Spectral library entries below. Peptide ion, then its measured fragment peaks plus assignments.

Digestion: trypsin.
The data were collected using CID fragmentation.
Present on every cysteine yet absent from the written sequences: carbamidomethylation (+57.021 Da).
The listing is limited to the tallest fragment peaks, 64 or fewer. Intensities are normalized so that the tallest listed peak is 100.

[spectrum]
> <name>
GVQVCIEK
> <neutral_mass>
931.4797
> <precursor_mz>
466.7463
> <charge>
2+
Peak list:
70.065 | 4.11
72.080 | 15.10 immonium V
101.070 | 15.27 immonium Q
102.072 | 9.28
129.102 | 100.00 a(2)
147.112 | 19.48 y(1)
157.097 | 48.68 b(2)
158.092 | 4.99
183.112 | 5.76
200.139 | 4.35
201.085 | 5.76
211.102 | 3.04
212.960 | 2.06
240.133 | 4.06
249.101 | 2.45
258.146 | 2.58 y(2)-H2O
260.109 | 5.74
275.137 | 3.32 y(4)(2+)
276.155 | 19.76 y(2)
277.151 | 4.86
282.142 | 9.37
285.154 | 22.30 b(3)
300.157 | 9.44
370.156 | 4.57
371.135 | 4.72
379.696 | 17.09 y(6)-H2O(2+)
384.225 | 4.93 b(4)
385.545 | 7.10
388.701 | 26.51 y(6)(2+)
389.690 | 2.08
391.884 | 1.81
400.139 | 7.73
403.166 | 2.14 internal CIE
410.199 | 5.50
411.225 | 7.21
428.253 | 5.59
437.246 | 15.22
438.738 | 3.85
456.243 | 1.92
457.745 | 12.30 precursor-H2O(2+)
458.233 | 3.19 precursor-NH3(2+)
461.255 | 48.14
484.209 | 2.92
486.777 | 5.28
487.365 | 2.11
542.295 | 5.41
549.263 | 16.16 y(4)
551.299 | 3.50
558.358 | 1.96
570.337 | 4.10
586.816 | 4.73
587.322 | 8.83
612.277 | 1.97
648.335 | 26.59 y(5)
648.929 | 3.02
657.343 | 5.14 b(6)
672.405 | 2.30
679.369 | 2.67
691.875 | 4.37
759.378 | 10.96 y(6)-NH3
776.397 | 32.76 y(6)
778.233 | 2.33
873.476 | 3.97
972.556 | 2.68
Confidence: strong